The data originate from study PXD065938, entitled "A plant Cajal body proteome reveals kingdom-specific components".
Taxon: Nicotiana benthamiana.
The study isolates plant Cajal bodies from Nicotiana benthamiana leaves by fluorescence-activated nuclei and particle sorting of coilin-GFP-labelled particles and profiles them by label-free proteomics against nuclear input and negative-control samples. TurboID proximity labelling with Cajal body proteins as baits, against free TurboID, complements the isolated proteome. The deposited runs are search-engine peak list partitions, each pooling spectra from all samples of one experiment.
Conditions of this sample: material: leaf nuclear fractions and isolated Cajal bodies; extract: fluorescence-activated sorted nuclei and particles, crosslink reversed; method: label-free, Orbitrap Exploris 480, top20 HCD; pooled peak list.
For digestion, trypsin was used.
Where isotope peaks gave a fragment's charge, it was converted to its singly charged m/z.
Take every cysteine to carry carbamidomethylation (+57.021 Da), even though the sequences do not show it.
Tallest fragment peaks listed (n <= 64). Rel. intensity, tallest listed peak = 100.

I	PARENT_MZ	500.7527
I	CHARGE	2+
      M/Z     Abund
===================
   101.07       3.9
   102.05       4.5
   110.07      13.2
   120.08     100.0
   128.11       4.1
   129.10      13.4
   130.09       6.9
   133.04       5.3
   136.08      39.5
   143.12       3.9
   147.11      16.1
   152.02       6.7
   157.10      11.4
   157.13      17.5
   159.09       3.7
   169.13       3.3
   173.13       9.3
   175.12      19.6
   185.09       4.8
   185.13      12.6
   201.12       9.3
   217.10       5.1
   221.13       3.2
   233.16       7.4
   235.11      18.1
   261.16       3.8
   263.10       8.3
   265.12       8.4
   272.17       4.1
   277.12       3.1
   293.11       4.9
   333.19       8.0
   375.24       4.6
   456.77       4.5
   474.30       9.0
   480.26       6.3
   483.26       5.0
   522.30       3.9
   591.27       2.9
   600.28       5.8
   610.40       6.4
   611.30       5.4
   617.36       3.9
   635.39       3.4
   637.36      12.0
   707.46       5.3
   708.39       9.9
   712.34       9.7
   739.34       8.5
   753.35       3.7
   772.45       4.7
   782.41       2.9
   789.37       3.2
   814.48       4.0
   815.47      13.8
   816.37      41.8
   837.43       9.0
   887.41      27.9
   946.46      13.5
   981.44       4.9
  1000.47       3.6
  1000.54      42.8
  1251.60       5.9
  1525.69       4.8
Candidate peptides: {"YEALFETK": "98%"}
Modified residues: none | Molecular formula: C47H69N9O15 | Calculated monoisotopic mass: 999.4913 Da | Precursor error: -0.5 ppm | Intensity explained: 32% | Backbone bonds with an ion: 4 of 7 | Precursor neutral mass: 999.491 Da | Residues whose order the peaks leave open: A3-E6
Labelled peaks: 102.05: Imm-E, 120.08: Imm-F, 129.10: y1-H2O, 130.09: y1-NH3, 136.08: Imm-Y, 147.11: y1, 265.12: a2, 293.11: b2, 708.39: y6, 753.35: b6, 837.43: y7